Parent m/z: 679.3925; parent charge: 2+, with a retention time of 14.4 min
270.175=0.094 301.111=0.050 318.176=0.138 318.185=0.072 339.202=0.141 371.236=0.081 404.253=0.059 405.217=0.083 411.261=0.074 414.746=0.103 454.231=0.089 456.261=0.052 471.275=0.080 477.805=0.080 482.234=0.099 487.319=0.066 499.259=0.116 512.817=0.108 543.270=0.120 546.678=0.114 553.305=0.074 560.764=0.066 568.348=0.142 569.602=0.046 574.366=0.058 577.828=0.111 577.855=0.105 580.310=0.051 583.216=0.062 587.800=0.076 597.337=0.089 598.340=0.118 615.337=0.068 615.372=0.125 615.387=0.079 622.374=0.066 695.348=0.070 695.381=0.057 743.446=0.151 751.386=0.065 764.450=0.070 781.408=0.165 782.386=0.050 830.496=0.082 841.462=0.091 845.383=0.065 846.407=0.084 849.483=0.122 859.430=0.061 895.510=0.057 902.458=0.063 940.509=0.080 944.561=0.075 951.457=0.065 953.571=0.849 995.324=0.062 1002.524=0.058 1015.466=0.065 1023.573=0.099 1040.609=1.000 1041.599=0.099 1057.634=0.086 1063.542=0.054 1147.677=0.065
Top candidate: [Carbamidomethyl]-FLSPLQQNLLK
Estimated confidence: 65%
Other possibilities: anything else, probability 35%
Peak annotations:
1040.61,y9
953.57,y8
743.45,y6
568.35,y10-H2O++
1023.57,y9-NH3
597.34,b5-H2O
405.22,b3
615.39,y5
411.26,internal LSPL
318.19,b2
487.32,y4

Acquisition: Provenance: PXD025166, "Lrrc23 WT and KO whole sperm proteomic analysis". Sample source (organism): Mus musculus. Recorded for this sample: material: sperm; genotype: wild type; extract: urea lysate, trypsin digest. The proteins underwent trypsin digestion. The instrument used was timsTOF Pro.